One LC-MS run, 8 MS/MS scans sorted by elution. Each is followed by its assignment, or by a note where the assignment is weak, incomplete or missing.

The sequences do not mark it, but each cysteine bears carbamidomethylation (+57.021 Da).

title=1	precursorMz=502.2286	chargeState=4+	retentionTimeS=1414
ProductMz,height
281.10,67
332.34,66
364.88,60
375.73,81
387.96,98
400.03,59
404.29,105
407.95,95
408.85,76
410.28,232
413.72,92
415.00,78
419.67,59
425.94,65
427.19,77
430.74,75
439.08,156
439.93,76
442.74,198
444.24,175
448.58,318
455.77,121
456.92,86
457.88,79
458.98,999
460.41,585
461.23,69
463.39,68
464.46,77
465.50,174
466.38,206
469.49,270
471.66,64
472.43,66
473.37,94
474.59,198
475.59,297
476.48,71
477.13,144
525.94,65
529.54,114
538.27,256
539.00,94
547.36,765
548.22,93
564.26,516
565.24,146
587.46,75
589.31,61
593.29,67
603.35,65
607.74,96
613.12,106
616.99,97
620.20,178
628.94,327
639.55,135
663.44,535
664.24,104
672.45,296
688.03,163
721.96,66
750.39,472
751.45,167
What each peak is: 477.13 (y4); 564.26 (y5); 663.44 (y6); 750.39 (y7); 639.55 (y11^2); 547.36 (b9^2); 628.94 (b10^2); 721.96 (b12^2); 448.58 (b11^3 or y8-H2O^2); 672.45 (b11^2 or b5); 565.24 (y5 13C); 751.45 (y7 13C)
Candidate: QDKHYGYNSYSVSNSEK
Reliability: firm
Could also be: none
Calculated mass: 2004.8813 Da
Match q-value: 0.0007
Source protein: Cathepsin B (CTSB, P07858)

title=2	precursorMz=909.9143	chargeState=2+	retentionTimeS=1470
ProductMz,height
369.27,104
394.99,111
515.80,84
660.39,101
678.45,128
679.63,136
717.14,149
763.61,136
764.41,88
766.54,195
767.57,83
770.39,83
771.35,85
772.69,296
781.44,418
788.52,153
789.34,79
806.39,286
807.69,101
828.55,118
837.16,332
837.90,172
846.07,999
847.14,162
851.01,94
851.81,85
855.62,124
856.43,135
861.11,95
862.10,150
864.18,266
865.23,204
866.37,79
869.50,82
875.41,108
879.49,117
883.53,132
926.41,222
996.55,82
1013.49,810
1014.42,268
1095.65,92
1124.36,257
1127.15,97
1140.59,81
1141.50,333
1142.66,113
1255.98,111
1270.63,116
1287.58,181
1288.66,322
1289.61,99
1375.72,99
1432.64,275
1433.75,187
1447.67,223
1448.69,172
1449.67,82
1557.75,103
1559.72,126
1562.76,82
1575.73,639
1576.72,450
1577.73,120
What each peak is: 766.54 (y6); 926.41 (y7); 1013.49 (y8); 1141.50 (y9); 1288.66 (y10); 1375.72 (y11); 1432.64 (y12); 717.14 (y12^2); 781.44 (y13^2); 846.07 (y14^2); 678.45 (b6); 806.39 (b7); 1140.59 (b10); 1287.58 (b11); 1447.67 (b12); 1575.73 (b13); 369.27 (b3-H2O); 660.39 (b6-H2O); 875.41 (b8-H2O); 1557.75 (b13-H2O); 788.52 (b13^2 or b7-H2O); 837.16 (b14^2 or y14-H2O^2); 1270.63 (y10-H2O or b11-NH3); 767.57 (y6 13C); 1014.42 (y8 13C); 1142.66 (y9 13C); 1289.61 (y10 13C); 1433.75 (y12 13C); 1448.69 (b12 13C); 1576.72 (b13 13C)
Candidate: KEEGSFQSCSFCKPK
Reliability: firm
Could also be: none
Calculated mass: 1817.8077 Da
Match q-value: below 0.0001
Source protein: Gremlin-1 (GREM1, O60565)

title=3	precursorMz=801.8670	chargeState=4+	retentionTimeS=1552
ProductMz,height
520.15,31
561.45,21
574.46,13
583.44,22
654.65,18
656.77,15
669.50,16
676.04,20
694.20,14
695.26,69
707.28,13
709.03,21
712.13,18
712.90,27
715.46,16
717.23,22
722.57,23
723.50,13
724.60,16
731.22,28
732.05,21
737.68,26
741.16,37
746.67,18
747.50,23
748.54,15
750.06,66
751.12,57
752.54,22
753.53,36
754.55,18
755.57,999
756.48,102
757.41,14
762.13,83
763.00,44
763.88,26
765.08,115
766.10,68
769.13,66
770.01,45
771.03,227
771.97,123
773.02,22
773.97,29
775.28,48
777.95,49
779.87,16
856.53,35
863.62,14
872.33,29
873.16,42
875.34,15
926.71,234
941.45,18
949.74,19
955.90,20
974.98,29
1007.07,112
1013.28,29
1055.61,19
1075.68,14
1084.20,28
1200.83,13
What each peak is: 1084.20 (b25^2); 755.57 (b26^3); 771.03 (b18-H2O^2)
Candidate: GPAGPPGGPGDKGDPGEDGQPGPDGPPGPAGTTGQR
Reliability: tentative
Could also be: none

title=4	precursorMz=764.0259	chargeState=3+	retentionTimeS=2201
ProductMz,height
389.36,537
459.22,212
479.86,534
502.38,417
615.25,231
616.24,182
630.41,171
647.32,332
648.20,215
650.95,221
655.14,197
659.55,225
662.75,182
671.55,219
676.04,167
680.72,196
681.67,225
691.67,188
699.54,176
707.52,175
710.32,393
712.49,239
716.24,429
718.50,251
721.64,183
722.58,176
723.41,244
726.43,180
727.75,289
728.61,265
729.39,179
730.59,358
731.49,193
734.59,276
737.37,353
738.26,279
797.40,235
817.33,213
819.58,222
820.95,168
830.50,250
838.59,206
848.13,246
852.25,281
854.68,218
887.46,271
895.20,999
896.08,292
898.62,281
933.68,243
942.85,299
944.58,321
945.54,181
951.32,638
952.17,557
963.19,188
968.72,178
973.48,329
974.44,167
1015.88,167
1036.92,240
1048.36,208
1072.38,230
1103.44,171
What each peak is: 389.36 (y3); 502.38 (y4); 830.50 (y7); 887.46 (y8); 944.58 (y9); 659.55 (y12^2); 723.41 (y13^2); 459.22 (b4); 716.24 (b6); 973.48 (b8); 730.59 (b13^2); 838.59 (b15^2); 895.20 (b16^2); 951.32 (b17^2); 726.43 (y6-NH3); 945.54 (y9 13C); 974.44 (b8 13C)
Candidate: SIEEEQEQEEDGGSQLILEK
Reliability: firm
Could also be: none
Calculated mass: 2289.0496 Da
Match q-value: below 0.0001
Source protein: Matrix-remodeling-associated protein 5 (MXRA5, Q9NR99)

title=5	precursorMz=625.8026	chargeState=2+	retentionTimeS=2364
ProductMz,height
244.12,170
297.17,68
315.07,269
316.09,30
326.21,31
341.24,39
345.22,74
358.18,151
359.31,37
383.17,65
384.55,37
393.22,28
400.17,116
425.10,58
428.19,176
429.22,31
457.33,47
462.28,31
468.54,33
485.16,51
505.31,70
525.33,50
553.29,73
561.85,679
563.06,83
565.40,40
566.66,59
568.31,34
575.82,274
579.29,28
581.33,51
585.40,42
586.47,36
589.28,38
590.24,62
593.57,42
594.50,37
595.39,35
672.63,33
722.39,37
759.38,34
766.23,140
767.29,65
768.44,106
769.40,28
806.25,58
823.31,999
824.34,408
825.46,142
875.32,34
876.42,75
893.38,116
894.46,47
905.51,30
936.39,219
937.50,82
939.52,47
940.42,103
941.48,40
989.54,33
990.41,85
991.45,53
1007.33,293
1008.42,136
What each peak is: 244.12 (y2); 358.18 (y3); 505.31 (y4); 766.23 (y6); 823.31 (y7); 936.39 (y8); 561.85 (y9^2); 315.07 (b3); 428.19 (b4); 485.16 (b5); 893.38 (b8); 1007.33 (b9); 806.25 (y7-NH3); 297.17 (b3-H2O); 875.32 (b8-H2O); 990.41 (b9-NH3); 400.17 (a4); 359.31 (y3 13C); 429.22 (b4 13C); 767.29 (y6 13C); 824.34 (y7 13C); 894.46 (b8 13C); 937.50 (y8 13C); 991.45 (b9-NH3 13C); 1008.42 (b9 13C)
Candidate: GAWLGM(ox)NFNPK
Reliability: firm
Could also be: none
Calculated mass: 1249.5914 Da
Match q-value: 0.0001
Source protein: C-type mannose receptor 2 (MRC2, Q9UBG0)

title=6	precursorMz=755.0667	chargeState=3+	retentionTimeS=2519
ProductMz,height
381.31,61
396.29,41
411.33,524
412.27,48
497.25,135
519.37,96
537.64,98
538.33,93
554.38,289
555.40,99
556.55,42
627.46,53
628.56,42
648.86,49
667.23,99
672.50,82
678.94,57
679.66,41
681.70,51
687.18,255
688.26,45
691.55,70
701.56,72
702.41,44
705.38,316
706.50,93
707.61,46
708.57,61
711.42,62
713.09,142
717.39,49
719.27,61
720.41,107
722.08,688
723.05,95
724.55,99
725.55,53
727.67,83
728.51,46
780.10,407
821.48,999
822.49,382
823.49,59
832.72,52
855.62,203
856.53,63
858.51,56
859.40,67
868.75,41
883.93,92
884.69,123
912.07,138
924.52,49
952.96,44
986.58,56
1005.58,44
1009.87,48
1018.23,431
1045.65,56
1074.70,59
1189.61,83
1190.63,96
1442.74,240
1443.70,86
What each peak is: 497.25 (y5); 554.38 (y6); 667.23 (y7); 724.55 (y8); 821.48 (y9); 411.33 (y9^2); 1074.70 (y12); 780.10 (y18^2); 705.38 (b8); 859.40 (b10); 1045.65 (b12); 1189.61 (b14); 672.50 (b16^2); 1442.74 (b17); 722.08 (b17^2); 855.62 (b20^2); 883.93 (b21^2); 713.09 (b17-H2O^2); 555.40 (y6 13C); 706.50 (b8 13C); 725.55 (y8 13C); 822.49 (y9 13C); 1443.70 (b17 13C)
Candidate: GEPGPPGLPGSVGSPGVPGIGPPGAR
Reliability: good
Could also be: none
Calculated mass: 2262.1757 Da
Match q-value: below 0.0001
Source protein: Collagen alpha-1(IV) chain (COL4A1, P02462)

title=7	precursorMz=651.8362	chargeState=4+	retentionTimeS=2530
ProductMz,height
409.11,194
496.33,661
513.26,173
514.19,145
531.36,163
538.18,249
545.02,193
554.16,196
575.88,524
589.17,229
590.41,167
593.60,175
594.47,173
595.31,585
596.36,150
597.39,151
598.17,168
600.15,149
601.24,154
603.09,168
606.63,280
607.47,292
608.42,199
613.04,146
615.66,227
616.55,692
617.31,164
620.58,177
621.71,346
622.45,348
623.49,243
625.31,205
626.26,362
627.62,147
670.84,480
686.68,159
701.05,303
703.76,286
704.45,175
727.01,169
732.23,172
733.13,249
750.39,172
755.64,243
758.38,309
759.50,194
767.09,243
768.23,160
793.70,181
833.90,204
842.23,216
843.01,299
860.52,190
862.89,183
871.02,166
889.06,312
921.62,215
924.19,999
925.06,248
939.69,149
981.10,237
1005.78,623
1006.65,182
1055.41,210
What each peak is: 409.11 (y3); 496.33 (y4); 595.31 (y5); 758.38 (y6); 921.62 (y7); 701.05 (y11^2); 860.52 (y14^2); 889.06 (y15^2); 939.69 (y16^2); 513.26 (b5); 626.26 (b6); 603.09 (b12^2); 924.19 (b17^2); 616.55 (b17^3); 1005.78 (b18^2); 670.84 (b18^3); 596.36 (y5 13C); 759.50 (y6 13C)
Candidate: KITGIITTGSTMVEHNYYVSAYR
Reliability: firm
Could also be: none
Calculated mass: 2603.3054 Da
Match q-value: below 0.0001
Source protein: Discoidin, CUB and LCCL domain-containing protein 2 (DCBLD2, Q96PD2)

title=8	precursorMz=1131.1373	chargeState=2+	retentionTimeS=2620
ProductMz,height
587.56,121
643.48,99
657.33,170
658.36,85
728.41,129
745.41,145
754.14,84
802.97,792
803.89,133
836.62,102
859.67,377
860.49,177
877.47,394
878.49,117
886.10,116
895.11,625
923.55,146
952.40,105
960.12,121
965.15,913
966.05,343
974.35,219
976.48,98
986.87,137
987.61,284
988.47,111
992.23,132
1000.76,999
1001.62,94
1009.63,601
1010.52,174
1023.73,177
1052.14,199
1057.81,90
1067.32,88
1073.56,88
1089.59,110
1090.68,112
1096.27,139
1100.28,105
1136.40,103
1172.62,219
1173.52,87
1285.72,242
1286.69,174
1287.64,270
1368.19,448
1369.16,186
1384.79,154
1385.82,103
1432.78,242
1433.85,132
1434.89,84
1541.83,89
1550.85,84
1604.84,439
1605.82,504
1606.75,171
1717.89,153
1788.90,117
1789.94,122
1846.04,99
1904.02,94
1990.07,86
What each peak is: 657.33 (y7); 976.48 (y10); 1089.59 (y11); 1287.64 (y13); 1384.79 (y14); 960.12 (y18^2); 1990.07 (y19); 1052.14 (y20^2); 877.47 (b8); 974.35 (b9); 1073.56 (b10); 1172.62 (b11); 1285.72 (b12); 643.48 (b12^2); 1432.78 (b13); 745.41 (b14^2); 1604.84 (b15); 802.97 (b15^2); 1717.89 (b16); 859.67 (b16^2); 895.11 (b17^2); 1846.04 (b18); 923.55 (b18^2); 1009.63 (b20^2); 965.15 (b19-H2O^2); 1788.90 (b17 or y17-NH3); 658.36 (y7 13C); 878.49 (b8 13C); 1173.52 (b11 13C); 1286.69 (b12 13C); 1385.82 (y14 13C); 1433.85 (b13 13C); 1605.82 (b15 13C)
Candidate: SALALQHRPVVLFGDLAGTAPK
Reliability: firm
Could also be: none
Calculated mass: 2260.2692 Da
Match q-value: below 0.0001
Source protein: Epididymis-specific alpha-mannosidase (MAN2B2, Q9Y2E5)

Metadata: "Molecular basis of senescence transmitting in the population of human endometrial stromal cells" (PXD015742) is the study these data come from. organism=Homo sapiens. The peptides come from proteins digested with trypsin. Acquisition was done on LTQ Orbitrap Velos. MS2 resolution: low (0.5 m/z tolerance).